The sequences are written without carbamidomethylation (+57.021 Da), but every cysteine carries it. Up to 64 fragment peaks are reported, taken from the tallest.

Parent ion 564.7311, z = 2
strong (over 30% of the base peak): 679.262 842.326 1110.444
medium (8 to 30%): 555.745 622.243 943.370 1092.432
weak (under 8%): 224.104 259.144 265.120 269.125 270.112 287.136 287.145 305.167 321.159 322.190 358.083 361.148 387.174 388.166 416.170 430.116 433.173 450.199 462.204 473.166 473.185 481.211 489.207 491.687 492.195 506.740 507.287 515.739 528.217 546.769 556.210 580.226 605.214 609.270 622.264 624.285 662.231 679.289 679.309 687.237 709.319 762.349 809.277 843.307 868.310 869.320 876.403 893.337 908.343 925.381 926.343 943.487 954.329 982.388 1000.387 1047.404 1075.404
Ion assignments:
a3: 259.14
int TY: 265.12
b3-H2O: 269.13
b3-NH3: 270.11
b3: 287.14
y2-NH3: 305.17
y2: 322.19
int GGY[Phospho]: 358.08
b4-NH3: 433.17
b4: 450.20
b5-H2O: 489.21
y8-H2O^2: 491.69
y8-NH3^2: 492.20
prec-H3PO4^2: 515.74
prec-NH3^2: 556.21
y4-NH3: 605.21
y4: 622.24
y5-NH3: 662.23
y5: 679.26
y6: 842.33
y7-NH3: 926.34
y7: 943.37
b8: 954.33
y8-H2O: 982.39
y8: 1000.39
Possible identities:
- QGTYGGY[Phospho]FR, very high, 99%
Mods: phosphorylation on Y7
Elemental formula: C48H66N13O17P
Precursor mass error: +3.5 ppm
Bond coverage: 7 of 8
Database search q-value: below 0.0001
Measured neutral mass: 1127.448 Da
Order not fixed by the main ion series: G6-Y7

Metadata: Derived from Homo sapiens. Experimental condition: strain: HEK293T; material: cell lysate; extract: TiO2 phosphopeptide enrichment. Peptides were generated by digestion with trypsin.